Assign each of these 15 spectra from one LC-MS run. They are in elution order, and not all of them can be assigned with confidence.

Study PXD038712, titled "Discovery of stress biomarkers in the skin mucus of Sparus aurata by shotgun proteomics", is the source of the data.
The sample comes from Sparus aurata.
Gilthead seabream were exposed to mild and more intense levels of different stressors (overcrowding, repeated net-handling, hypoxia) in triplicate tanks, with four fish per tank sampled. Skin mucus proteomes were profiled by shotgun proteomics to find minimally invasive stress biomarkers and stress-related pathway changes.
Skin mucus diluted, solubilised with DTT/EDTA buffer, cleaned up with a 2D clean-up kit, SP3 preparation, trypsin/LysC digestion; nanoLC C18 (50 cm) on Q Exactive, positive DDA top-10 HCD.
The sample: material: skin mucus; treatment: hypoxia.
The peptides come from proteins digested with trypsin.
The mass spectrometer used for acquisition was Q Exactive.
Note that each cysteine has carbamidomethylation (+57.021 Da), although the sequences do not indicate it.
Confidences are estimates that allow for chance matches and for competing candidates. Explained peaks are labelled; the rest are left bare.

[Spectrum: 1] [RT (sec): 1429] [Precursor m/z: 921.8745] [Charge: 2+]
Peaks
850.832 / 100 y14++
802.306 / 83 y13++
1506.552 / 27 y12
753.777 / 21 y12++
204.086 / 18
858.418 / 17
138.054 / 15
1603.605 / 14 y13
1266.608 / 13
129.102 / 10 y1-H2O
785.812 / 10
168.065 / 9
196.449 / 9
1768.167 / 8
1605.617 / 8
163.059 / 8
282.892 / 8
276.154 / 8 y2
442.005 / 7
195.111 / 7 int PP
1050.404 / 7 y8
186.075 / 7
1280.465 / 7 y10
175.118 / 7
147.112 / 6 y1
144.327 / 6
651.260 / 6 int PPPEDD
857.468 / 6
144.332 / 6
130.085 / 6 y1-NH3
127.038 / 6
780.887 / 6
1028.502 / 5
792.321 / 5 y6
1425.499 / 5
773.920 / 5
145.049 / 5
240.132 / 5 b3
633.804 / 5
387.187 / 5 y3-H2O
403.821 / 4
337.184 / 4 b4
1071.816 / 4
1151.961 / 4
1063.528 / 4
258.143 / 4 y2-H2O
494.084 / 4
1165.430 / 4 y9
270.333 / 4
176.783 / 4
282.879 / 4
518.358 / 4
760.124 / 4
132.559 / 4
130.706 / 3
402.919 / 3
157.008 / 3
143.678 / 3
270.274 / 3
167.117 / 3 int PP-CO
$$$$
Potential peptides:
* AAPPPEDDEEEEEEEK 0.99
PTMs: none | Calculated mass: 1841.7327 Da | Organism: Sparus aurata | Observed mass: 1841.734 Da | Residues whose order the peaks leave open: P5-E6

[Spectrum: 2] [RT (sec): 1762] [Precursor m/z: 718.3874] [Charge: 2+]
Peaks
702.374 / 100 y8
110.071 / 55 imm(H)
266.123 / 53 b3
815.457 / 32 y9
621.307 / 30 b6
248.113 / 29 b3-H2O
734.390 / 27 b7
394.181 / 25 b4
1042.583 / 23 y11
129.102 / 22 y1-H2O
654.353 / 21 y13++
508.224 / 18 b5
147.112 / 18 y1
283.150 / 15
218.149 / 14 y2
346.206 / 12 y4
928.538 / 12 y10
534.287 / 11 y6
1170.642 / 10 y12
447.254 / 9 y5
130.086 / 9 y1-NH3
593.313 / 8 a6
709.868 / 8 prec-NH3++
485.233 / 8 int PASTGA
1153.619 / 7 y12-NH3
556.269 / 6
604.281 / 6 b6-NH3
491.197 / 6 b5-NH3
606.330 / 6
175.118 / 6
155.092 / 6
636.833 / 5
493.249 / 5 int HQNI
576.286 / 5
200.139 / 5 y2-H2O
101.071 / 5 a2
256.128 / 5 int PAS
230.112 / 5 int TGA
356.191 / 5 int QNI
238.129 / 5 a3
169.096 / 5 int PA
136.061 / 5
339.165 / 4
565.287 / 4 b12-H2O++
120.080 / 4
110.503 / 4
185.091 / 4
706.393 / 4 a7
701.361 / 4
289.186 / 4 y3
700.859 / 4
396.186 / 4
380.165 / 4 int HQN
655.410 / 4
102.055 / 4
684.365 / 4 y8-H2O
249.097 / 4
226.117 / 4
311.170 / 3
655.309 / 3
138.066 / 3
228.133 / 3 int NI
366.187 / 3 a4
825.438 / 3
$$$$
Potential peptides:
* GAHQNIIPASTGAAK 0.99
PTMs: none | Calculated mass: 1434.7579 Da | Organism: Sparus aurata | Observed mass: 1434.760 Da | Residues whose order the peaks leave open: G1-A2, P8-A9

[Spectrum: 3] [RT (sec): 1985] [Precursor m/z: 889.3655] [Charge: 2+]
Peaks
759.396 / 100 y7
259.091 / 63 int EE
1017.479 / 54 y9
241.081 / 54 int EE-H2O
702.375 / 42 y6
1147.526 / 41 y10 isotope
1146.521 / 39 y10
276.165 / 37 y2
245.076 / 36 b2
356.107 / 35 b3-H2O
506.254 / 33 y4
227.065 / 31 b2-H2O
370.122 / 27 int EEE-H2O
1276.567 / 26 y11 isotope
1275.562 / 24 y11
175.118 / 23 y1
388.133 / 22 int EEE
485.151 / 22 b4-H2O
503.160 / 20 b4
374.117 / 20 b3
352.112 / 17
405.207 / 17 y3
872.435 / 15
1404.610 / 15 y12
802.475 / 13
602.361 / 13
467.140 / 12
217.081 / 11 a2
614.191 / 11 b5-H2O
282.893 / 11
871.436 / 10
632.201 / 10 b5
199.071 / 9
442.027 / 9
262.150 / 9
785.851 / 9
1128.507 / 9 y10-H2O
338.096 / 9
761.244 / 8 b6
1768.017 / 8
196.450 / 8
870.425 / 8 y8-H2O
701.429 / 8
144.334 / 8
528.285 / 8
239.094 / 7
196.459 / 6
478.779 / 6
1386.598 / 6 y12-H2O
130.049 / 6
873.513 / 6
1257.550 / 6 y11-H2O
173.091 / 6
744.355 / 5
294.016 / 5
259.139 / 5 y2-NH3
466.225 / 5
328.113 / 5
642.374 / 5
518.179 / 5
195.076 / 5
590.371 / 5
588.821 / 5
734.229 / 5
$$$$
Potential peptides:
* EDEEEEEEGPVTETR 0.99
PTMs: none | Calculated mass: 1776.7174 Da | Organism: Sparus aurata | Observed mass: 1776.716 Da | Residues whose order the peaks leave open: E1-D2, P10-V11

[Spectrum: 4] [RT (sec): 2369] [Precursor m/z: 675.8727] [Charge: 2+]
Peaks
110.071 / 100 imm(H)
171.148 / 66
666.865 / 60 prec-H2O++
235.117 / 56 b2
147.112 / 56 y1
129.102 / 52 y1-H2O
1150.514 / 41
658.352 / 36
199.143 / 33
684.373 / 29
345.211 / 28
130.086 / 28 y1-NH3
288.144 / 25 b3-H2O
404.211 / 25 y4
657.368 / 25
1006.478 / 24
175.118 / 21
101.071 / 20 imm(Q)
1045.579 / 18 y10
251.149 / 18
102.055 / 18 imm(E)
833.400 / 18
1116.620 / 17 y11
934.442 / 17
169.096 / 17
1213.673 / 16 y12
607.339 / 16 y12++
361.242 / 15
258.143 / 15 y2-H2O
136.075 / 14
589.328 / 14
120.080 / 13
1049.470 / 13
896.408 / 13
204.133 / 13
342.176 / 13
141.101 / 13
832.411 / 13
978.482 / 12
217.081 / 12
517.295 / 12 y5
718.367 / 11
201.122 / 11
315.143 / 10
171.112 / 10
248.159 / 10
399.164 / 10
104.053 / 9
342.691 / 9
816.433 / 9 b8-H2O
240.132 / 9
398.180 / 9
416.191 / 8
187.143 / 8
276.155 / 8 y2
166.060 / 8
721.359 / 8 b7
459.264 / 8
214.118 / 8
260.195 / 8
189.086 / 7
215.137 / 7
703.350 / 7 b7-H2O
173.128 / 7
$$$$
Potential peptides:
* HPASTVQILGAEK 0.99
PTMs: none | Calculated mass: 1349.7303 Da | Organism: Sparus aurata | Observed mass: 1349.731 Da | Residues whose order the peaks leave open: S4-Q7, G10-A11
Apparently also in the isolation window: VVTDTDETELAR/2 at m/z 674.83, with y1 175.118, b2 199.143, y5 589.328, y6 718.367, y7 833.400, y8 934.442, y9 1049.470, y10 1150.514

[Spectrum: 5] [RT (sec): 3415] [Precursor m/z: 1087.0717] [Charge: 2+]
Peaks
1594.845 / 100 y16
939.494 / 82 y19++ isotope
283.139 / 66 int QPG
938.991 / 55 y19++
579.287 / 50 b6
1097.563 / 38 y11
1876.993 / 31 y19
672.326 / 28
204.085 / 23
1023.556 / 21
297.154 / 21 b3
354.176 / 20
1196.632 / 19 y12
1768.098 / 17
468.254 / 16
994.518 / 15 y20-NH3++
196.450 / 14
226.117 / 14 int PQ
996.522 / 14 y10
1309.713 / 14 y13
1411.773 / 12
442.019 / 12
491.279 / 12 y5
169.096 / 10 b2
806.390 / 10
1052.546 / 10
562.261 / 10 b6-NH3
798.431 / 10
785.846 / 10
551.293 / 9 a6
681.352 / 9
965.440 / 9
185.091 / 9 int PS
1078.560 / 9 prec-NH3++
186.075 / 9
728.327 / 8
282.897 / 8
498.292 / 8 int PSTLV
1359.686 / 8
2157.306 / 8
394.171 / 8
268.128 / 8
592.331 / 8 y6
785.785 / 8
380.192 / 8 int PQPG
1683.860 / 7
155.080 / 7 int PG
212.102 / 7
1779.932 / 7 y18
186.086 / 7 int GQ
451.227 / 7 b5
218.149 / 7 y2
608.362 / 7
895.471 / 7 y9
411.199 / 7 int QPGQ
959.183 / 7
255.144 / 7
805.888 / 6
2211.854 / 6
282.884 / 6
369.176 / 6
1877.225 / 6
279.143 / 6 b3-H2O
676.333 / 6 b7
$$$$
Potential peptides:
* APQPGQPSTLVTTTTTTTTAAK 0.99
PTMs: none | Calculated mass: 2172.1274 Da | Organism: Sparus aurata | Observed mass: 2172.129 Da | Residues whose order the peaks leave open: A1-P2, S8-T9, T18-A20, A21-K22

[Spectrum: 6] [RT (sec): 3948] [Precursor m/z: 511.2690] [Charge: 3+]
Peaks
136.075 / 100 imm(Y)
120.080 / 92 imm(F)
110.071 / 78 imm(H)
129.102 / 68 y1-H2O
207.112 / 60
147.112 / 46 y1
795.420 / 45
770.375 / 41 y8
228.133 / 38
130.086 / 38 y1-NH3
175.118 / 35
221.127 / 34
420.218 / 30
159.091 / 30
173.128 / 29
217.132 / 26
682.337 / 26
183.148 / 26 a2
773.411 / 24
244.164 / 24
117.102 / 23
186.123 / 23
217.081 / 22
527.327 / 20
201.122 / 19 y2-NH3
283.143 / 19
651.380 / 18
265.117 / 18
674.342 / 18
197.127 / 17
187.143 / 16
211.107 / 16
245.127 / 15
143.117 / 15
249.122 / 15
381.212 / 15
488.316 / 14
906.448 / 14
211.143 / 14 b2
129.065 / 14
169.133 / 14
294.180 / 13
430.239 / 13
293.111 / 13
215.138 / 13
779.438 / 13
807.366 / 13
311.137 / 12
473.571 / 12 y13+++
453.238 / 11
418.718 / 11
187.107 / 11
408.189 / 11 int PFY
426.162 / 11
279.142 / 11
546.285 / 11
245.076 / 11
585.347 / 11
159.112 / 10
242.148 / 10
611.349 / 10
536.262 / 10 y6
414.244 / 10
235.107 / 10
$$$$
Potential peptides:
* IPFYLQPHSSSGAK 0.90
PTMs: none | Calculated mass: 1530.7831 Da | Organism: Sparus aurata | Observed mass: 1530.785 Da | Residues whose order the peaks leave open: F3-Q6, P7-H8, S9-A13

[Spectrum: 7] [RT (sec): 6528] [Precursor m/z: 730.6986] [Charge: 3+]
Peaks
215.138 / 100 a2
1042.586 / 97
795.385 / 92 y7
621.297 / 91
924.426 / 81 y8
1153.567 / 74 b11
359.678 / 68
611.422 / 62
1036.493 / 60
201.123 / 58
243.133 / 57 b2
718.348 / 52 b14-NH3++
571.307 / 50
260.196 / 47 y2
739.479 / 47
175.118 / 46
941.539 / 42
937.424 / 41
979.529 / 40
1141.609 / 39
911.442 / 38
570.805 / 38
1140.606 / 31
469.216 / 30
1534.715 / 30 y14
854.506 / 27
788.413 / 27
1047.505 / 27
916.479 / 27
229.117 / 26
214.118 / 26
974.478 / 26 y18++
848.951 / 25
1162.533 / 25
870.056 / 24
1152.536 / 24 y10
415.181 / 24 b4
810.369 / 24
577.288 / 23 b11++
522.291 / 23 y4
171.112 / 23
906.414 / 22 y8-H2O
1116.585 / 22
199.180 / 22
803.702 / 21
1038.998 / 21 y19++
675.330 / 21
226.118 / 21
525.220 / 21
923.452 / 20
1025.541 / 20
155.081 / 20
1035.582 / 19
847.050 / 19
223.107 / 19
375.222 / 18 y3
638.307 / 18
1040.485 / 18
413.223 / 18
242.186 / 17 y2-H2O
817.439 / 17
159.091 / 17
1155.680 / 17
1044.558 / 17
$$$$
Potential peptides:
* IEGDLKGPEVDIEGSEFDIK 0.99
PTMs: none | Calculated mass: 2189.0740 Da | Organism: Sparus aurata | Observed mass: 2189.074 Da | Residues whose order the peaks leave open: G3-D4, L5-K6, G7-V10, G14-E16, I19-K20

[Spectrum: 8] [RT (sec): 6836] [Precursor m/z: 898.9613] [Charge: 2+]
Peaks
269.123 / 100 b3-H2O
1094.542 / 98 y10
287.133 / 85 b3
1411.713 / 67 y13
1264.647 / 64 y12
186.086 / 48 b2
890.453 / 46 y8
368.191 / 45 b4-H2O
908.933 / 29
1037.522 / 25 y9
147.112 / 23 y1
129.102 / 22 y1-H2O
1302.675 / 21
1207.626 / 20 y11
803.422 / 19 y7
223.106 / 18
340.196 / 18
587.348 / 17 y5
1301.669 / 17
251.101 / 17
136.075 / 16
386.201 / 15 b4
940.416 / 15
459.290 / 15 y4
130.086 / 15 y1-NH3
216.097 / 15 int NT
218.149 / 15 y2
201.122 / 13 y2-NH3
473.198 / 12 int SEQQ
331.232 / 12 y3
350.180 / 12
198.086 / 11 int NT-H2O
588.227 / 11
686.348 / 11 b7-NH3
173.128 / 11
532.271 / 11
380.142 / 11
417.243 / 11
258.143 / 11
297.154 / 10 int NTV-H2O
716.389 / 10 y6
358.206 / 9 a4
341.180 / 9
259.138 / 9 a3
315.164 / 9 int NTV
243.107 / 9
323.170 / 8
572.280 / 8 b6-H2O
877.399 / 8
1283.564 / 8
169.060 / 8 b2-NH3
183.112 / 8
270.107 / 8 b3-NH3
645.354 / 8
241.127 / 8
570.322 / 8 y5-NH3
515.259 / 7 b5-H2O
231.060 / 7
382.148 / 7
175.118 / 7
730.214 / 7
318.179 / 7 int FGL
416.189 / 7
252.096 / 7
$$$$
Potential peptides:
* ANTVFGLGFSSEQQLAK 0.99
PTMs: none | Calculated mass: 1795.9105 Da | Organism: Sparus aurata | Observed mass: 1795.908 Da | Residues whose order the peaks leave open: A1-N2

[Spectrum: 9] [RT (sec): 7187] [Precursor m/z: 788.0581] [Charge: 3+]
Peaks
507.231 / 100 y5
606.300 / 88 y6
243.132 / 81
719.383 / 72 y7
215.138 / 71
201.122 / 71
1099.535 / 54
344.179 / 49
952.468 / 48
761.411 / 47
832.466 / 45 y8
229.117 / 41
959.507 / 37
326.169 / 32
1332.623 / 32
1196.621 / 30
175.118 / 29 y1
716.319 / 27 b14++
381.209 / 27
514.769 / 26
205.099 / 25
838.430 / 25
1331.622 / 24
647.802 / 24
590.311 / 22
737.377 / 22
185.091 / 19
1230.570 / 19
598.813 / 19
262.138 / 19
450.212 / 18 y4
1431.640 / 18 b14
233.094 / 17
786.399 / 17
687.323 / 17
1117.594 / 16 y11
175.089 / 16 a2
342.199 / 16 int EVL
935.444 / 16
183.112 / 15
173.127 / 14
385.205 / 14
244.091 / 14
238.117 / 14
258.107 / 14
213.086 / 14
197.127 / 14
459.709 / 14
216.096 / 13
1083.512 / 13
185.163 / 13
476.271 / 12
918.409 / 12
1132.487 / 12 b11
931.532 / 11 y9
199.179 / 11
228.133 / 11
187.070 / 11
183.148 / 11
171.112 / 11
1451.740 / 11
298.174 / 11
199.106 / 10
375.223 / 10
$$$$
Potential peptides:
* AMQDAEVSKGDIGEVLLVGGMSR 0.90
PTMs: none | Calculated mass: 2361.1668 Da | Observed mass: 2361.152 Da | Residues whose order the peaks leave open: A1-D11, G13-E14, G20-S22
Apparently also in the isolation window: LETMFNTFNTLDK/2 at m/z 787.39, with b2 243.132, y2 262.138, b3 344.179, y3 375.223, y4 476.271, y5 590.311, y6 737.377, y7 838.430, y8 952.468, y9 1099.535, y10 1230.570, y11 1331.622

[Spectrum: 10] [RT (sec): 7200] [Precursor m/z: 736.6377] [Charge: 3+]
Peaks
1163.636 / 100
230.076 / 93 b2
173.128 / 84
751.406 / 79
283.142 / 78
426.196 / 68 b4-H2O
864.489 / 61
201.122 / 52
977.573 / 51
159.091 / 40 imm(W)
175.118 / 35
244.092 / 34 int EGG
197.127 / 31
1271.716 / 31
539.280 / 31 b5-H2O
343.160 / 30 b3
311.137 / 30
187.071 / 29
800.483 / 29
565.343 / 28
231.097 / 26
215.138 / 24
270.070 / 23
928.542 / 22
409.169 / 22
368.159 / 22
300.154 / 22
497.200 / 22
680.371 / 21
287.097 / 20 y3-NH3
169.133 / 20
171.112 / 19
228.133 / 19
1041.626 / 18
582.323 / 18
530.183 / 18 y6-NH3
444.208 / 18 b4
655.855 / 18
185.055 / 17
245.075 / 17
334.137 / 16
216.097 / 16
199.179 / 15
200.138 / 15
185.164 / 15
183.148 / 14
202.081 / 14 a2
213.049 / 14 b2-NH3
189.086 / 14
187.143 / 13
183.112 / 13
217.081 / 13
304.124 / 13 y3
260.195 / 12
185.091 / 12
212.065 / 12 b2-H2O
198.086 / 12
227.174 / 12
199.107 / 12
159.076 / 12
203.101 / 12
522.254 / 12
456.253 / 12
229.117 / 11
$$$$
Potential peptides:
* DNLTLWTSDQQDDEGGEGNN 0.60
Observed mass: 2206.891 Da
Apparently also in the isolation window: YFGELLADVYRK/2 at m/z 737.39, with b2 311.137, b3 368.159, b4 497.200, y4 565.343, y5 680.371, y6 751.406, y7 864.489, y8 977.573, y10 1163.636

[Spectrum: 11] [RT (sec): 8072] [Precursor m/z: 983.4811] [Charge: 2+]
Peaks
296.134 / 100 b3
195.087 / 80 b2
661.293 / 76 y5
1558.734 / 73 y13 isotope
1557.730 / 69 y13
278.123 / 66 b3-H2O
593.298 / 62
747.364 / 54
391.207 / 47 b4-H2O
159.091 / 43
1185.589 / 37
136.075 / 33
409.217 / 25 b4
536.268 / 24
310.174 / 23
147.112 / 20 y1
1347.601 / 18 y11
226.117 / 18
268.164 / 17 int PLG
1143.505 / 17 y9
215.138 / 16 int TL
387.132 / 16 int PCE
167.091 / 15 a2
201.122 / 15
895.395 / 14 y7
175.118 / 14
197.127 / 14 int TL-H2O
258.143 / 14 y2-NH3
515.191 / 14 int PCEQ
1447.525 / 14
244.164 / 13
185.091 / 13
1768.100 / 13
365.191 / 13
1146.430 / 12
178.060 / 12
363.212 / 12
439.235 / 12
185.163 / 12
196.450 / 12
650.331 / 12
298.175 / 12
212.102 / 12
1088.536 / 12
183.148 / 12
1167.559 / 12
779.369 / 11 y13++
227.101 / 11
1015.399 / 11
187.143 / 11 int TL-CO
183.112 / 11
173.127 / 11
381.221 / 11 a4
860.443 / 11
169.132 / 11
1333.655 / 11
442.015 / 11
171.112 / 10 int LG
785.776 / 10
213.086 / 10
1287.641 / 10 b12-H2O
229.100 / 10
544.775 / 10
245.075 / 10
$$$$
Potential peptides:
* GHTLPLGFTFSFPCEQK 0.99
PTMs: only the fixed ones | Calculated mass: 1964.9455 Da | Organism: Sparus aurata | Observed mass: 1964.948 Da | Residues whose order the peaks leave open: G1-H2, P5-L6, G7-F8, T9-F10, S11-F12, P13-Q16

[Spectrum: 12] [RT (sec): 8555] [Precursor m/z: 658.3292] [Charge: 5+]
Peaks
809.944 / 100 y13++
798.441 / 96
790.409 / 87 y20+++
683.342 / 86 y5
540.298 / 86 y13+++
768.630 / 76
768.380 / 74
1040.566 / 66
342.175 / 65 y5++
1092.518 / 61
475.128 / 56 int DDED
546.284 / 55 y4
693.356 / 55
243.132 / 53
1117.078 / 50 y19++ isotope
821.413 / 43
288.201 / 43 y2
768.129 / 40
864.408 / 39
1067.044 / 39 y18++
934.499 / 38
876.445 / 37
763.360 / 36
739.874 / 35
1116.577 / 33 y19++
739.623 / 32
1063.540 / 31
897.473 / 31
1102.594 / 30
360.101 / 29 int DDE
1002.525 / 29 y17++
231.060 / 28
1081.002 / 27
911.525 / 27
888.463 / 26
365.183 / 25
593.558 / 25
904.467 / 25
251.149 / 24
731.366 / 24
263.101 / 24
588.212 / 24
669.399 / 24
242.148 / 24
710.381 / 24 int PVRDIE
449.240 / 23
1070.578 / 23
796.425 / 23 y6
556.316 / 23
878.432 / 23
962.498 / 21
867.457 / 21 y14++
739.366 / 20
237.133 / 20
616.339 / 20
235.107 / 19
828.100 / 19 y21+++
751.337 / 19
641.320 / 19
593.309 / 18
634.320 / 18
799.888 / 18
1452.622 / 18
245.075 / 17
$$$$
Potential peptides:
* AFDDEDIIHVEGNVDPVRDIEIIHEELR 0.90
PTMs: none | Calculated mass: 3286.6106 Da | Organism: Sparus aurata | Observed mass: 3286.610 Da | Residues whose order the peaks leave open: A1-I7, G12-V14, P16-I22, L27-R28
Apparently also in the isolation window: SYRPTWIGMFDAIQER/3 at m/z 657.32, with y5 616.339, y6 731.366, y7 878.432, b7 904.467, b9 1092.518

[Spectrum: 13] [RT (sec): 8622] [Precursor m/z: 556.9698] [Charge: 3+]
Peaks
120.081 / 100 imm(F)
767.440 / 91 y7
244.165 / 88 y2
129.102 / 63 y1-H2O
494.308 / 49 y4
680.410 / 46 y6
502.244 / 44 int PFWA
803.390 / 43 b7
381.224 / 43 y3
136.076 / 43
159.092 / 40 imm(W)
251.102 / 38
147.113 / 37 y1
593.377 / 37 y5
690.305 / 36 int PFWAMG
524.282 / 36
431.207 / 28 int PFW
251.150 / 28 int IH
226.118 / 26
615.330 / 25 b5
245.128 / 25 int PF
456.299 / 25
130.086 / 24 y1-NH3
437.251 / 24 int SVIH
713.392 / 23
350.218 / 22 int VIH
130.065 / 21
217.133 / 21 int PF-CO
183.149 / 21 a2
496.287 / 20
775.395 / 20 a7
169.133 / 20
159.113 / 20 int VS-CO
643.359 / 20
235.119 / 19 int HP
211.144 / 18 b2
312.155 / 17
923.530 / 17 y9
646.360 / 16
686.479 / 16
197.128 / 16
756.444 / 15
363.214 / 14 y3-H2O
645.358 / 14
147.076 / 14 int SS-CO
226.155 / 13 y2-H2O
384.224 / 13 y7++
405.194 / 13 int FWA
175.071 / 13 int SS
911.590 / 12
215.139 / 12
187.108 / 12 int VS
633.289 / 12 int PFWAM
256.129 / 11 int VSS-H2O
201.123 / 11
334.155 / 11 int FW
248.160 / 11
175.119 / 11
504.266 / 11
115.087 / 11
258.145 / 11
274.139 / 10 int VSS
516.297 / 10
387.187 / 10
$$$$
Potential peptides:
* LPFWAMGVSSVIHPK 0.99
PTMs: none | Calculated mass: 1667.8858 Da | Organism: Sparus aurata | Observed mass: 1667.888 Da | Residues whose order the peaks leave open: L1-P2, F3-A5

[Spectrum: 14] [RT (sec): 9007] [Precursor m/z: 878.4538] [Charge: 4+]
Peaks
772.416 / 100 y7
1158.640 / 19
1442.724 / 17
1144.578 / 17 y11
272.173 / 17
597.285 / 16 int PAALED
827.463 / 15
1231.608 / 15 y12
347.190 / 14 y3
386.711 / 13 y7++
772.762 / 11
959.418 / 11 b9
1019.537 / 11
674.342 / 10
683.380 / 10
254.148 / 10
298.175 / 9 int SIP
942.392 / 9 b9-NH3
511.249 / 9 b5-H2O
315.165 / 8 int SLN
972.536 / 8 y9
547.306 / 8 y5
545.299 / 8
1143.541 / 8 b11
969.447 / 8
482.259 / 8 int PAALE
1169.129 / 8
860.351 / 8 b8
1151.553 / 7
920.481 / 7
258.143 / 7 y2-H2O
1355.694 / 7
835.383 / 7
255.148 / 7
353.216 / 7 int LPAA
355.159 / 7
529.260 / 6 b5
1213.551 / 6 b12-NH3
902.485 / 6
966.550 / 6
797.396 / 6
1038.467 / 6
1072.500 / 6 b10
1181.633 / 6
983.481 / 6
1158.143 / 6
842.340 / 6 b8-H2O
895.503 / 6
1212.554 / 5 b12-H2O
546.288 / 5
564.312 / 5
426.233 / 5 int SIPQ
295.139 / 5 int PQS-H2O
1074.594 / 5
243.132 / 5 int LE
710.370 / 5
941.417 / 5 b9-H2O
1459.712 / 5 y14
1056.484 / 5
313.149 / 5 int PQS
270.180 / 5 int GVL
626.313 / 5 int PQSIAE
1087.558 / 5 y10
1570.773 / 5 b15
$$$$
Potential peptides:
* EATNLCNGVLASLNLPAALEDLSGDSIPQSIAEK 0.90
PTMs: only the fixed ones | Calculated mass: 3509.7559 Da | Organism: Sparus aurata | Observed mass: 3509.786 Da | Residues whose order the peaks leave open: E1-L5, C6-G8, S12-L15, P16-E20, D21-L22, S26-I27, P28-Q29, S30-I31, A32-K34

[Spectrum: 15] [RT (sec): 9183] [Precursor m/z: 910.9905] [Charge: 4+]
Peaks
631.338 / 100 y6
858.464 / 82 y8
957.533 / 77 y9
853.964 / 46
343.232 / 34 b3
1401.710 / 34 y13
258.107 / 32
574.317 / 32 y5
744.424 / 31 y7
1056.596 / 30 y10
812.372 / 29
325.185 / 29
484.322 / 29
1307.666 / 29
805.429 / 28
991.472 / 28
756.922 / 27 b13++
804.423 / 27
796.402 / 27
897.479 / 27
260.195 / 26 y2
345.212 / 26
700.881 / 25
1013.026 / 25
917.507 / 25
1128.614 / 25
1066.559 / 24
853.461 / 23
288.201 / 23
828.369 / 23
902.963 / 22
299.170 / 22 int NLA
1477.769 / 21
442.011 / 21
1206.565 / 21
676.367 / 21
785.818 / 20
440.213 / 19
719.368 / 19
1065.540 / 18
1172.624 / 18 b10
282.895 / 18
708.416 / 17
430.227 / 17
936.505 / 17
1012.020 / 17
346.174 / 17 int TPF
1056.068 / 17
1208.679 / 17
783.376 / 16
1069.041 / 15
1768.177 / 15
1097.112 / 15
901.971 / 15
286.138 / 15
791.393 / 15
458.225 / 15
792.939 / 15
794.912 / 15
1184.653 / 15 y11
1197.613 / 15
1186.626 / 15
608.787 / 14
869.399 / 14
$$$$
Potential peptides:
* KLTPFTIQENLNLALNSASAIGCQVVNIGAQDLK 0.90
PTMs: only the fixed ones | Calculated mass: 3639.9294 Da | Organism: Sparus aurata | Observed mass: 3639.933 Da | Residues whose order the peaks leave open: K1-T3, P4-N10, L11-L13, A14-I21, G22-C23, A30-D32, L33-K34